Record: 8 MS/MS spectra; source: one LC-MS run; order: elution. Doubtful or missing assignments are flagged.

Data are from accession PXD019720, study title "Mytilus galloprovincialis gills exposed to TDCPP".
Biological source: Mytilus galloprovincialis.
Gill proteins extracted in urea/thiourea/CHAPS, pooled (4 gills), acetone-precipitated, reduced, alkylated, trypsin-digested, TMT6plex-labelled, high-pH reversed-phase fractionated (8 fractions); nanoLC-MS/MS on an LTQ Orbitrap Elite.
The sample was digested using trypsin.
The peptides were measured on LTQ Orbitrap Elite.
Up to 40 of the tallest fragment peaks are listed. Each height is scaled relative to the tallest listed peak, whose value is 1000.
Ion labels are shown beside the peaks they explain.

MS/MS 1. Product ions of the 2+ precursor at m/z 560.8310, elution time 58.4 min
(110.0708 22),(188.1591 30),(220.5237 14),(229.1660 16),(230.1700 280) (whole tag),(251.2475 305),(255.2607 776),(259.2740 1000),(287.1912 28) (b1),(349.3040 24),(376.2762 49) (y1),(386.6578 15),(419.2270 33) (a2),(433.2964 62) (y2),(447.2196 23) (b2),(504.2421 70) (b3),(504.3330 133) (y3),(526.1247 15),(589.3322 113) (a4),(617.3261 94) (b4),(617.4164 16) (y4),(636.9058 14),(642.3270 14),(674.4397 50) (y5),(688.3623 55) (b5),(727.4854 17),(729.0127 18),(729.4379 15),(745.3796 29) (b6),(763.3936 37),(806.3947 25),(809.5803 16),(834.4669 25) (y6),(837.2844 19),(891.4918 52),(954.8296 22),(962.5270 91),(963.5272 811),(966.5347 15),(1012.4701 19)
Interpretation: (tmt)-GC(cam)GIAGK(tmt)
Confidence: high
Next best: none
Mods: a TMT 6/10/11-plex tag on the N-terminus, carbamidomethylation on C2 and a TMT 6/10/11-plex tag on K7 | Explained intensity: 24% | Precursor neutral mass: 1119.647 Da

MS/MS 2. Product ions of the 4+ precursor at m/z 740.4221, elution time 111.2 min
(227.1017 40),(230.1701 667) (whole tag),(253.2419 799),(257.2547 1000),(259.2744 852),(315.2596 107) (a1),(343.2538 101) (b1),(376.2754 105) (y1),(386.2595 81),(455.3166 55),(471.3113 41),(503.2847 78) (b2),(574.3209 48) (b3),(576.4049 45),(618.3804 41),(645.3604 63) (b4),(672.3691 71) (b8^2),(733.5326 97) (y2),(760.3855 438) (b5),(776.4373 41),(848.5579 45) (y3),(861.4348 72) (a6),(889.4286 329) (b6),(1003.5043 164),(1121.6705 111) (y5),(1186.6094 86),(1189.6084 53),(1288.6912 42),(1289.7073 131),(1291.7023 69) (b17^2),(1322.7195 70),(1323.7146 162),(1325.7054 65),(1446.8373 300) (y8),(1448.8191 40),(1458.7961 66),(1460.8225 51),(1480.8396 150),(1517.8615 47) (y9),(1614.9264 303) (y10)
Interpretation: (tmt)-LC(cam)AADEPK(tmt)PAPEVC(cam)IDK(tmt)K(tmt) as its M+1 isotope
Confidence: very high
Next best: none
Mods: a TMT 6/10/11-plex tag on the N-terminus, carbamidomethylation on C2, a TMT 6/10/11-plex tag on K8, carbamidomethylation on C14, a TMT 6/10/11-plex tag on K17 and a TMT 6/10/11-plex tag on K18 | Explained intensity: 43% | Precursor neutral mass: 2957.659 Da (M+1 peak)

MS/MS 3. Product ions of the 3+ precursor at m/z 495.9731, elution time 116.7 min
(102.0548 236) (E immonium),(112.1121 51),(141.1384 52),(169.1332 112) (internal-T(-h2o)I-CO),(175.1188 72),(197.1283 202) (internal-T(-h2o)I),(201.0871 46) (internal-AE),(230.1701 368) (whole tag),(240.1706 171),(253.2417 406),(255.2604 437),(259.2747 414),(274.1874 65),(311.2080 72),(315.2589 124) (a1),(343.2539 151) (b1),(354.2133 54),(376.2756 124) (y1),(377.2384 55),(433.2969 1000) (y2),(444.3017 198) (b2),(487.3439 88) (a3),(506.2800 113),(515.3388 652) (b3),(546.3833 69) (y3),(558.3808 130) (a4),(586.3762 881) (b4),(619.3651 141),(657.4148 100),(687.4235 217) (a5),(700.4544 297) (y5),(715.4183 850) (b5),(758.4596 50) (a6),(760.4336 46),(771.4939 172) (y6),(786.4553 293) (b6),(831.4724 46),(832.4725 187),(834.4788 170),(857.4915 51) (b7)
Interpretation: (tmt)-ITAAEAAT(-h2o)IGK(tmt)
Confidence: high
Next best: none
Mods: a TMT 6/10/11-plex tag on the N-terminus, dehydration on T8 and a TMT 6/10/11-plex tag on K11 | Explained intensity: 70% | Precursor neutral mass: 1484.897 Da

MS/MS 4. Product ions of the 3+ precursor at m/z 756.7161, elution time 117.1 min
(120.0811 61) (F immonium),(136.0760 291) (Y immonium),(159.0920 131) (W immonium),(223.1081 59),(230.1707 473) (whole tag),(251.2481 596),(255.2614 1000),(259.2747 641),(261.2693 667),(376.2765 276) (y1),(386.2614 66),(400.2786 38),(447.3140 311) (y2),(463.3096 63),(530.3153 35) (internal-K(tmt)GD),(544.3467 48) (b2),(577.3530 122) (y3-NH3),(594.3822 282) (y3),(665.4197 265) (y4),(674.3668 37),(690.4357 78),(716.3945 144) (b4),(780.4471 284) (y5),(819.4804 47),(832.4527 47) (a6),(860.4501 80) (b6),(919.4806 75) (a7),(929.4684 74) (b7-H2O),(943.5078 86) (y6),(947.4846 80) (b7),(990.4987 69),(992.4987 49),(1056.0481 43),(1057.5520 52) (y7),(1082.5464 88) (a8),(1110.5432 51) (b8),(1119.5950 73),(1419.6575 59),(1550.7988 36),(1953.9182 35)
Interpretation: WK(tmt)GDGSSYTNYDAFAK(tmt)
Confidence: very high
Next best: none
Mods: a TMT 6/10/11-plex tag on K2 and a TMT 6/10/11-plex tag on K16 | Explained intensity: 48% | Precursor neutral mass: 2267.126 Da

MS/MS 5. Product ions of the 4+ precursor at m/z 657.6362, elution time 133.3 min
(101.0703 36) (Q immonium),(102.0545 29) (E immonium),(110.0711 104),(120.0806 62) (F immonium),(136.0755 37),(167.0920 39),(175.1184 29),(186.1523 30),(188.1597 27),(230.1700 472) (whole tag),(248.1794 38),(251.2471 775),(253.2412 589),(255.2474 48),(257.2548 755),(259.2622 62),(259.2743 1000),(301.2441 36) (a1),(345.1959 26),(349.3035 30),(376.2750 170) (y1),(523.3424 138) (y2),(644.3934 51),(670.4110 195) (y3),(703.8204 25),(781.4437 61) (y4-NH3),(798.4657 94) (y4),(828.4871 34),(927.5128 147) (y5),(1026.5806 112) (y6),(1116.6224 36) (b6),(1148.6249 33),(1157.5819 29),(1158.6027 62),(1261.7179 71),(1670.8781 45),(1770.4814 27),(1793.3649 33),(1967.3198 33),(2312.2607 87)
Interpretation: (tmt)-VK(tmt)N(deam)GEEQK(tmt)VEQFFK(tmt)
Confidence: high
Next best: none
Mods: a TMT 6/10/11-plex tag on the N-terminus, a TMT 6/10/11-plex tag on K2, deamidation on N3, a TMT 6/10/11-plex tag on K8 and a TMT 6/10/11-plex tag on K14 | Explained intensity: 28% | Precursor neutral mass: 2626.516 Da

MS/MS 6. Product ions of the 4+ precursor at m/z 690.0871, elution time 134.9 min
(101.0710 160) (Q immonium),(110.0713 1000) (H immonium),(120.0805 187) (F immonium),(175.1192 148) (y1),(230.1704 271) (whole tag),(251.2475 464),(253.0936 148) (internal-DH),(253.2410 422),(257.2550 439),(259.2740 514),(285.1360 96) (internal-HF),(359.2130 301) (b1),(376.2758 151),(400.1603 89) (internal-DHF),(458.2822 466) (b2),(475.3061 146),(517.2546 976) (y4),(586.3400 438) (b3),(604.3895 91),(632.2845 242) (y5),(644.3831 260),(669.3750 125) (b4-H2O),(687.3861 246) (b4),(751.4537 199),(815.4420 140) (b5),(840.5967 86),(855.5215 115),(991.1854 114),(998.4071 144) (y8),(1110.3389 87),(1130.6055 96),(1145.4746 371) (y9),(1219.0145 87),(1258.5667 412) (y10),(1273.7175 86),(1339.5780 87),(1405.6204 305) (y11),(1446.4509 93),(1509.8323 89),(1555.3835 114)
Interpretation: (tmt)-EVQTQLTADHFLFNDHDS(-h2o)C(cam)LR
Confidence: high
Next best: none
Mods: a TMT 6/10/11-plex tag on the N-terminus, dehydration on S18 and carbamidomethylation on C19 | Explained intensity: 63% | Precursor neutral mass: 2756.319 Da

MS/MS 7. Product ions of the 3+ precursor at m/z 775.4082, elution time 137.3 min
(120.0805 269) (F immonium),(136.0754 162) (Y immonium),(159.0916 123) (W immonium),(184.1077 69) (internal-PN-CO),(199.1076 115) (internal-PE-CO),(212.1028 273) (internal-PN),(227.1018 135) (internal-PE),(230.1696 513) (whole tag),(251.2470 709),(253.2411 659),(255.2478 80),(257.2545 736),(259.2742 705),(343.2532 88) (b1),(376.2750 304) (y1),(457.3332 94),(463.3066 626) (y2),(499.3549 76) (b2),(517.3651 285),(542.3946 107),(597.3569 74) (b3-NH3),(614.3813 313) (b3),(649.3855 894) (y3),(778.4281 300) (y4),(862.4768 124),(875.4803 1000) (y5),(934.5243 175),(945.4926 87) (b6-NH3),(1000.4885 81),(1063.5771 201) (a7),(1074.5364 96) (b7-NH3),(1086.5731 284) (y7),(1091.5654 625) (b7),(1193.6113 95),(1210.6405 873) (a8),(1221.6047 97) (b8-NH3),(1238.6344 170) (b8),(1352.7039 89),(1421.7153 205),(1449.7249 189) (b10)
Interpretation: (tmt)-IRN(deam)GQYEFPNPEWSK(tmt)
Confidence: very high
Next best: none
Mods: a TMT 6/10/11-plex tag on the N-terminus, deamidation on N3 and a TMT 6/10/11-plex tag on K15 | Explained intensity: 66% | Precursor neutral mass: 2323.203 Da

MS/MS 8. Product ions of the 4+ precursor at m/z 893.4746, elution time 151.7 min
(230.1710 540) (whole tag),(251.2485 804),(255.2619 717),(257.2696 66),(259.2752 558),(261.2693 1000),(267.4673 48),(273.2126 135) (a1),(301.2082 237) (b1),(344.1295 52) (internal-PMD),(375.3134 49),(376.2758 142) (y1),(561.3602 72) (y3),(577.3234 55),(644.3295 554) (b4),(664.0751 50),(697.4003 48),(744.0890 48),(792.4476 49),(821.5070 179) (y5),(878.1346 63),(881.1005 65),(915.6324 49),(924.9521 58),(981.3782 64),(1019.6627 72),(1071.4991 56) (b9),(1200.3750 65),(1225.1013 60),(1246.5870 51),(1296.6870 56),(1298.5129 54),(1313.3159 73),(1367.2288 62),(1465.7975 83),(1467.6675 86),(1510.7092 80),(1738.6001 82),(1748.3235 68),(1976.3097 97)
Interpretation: (tmt)-APMDPGSGEAFK(tmt)DDQIC(cam)K(tmt)N(deam)FLANK(tmt)
Confidence: moderate
Next best: (tmt)-APMDPGSGEAFK(tmt)DDQ(deam)IC(cam)K(tmt)NFLANK(tmt) - very low
Precursor neutral mass: 3569.869 Da